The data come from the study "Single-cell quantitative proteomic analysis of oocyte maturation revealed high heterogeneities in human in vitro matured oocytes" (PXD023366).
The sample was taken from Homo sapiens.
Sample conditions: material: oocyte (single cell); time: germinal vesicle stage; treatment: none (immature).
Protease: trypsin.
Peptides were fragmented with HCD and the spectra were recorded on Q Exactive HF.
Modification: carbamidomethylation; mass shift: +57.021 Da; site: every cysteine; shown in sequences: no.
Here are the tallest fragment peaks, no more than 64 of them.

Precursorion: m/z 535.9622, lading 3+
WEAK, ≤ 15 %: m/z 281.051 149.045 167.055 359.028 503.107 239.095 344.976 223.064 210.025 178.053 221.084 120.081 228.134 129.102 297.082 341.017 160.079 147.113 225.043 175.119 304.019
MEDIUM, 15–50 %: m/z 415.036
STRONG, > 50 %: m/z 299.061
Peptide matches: {"LNLLQNHLGNDGVAK": 0.60}
Neutral mass: 1604.865 Da
Annotated peaks: 147.11 -> y(1), 228.13 -> b(2), 129.10 -> y(1)-H2O